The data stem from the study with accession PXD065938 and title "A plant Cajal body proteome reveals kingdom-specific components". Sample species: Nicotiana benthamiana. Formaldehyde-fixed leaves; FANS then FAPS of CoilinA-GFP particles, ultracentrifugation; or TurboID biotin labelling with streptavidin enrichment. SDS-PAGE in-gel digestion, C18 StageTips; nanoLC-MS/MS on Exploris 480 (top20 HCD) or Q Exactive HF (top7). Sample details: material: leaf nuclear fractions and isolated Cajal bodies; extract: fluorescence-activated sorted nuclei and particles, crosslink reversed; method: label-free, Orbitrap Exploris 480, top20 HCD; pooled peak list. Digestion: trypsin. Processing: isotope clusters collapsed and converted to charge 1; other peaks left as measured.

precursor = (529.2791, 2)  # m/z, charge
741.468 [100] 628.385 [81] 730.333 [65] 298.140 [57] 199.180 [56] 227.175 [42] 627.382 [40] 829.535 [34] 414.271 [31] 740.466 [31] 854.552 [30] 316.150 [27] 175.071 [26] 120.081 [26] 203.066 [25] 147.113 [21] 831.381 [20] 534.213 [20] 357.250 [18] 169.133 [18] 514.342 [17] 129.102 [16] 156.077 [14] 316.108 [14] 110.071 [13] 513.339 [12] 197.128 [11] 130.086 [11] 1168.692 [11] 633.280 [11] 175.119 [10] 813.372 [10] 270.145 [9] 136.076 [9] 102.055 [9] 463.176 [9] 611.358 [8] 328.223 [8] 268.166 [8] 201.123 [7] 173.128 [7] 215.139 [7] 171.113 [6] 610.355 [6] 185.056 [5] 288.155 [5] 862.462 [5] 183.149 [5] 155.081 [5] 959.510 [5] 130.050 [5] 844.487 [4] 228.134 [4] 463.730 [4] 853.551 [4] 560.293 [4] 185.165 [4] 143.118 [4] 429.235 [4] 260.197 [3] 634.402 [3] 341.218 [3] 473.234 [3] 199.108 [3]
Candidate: LLTPVAFC(cam)H (confident, 99%)
Precursor mass error: +1.0 ppm; Bonds covered: 7 of 8; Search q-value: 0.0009; Cleavage: one end was not made by the enzyme; Order not shown by the fragments: none
Peak identities: 110.071 is Imm-H, 120.081 is Imm-F, 156.077 is y1, 199.180 is a2, 227.175 is b2, 268.166 is int PVA, 316.108 is y2, 328.223 is b3, 463.176 is y3, 463.730 is y8-18(2+), 534.213 is y4, 633.280 is y5, 730.333 is y6, 813.372 is y7-18, 831.381 is y7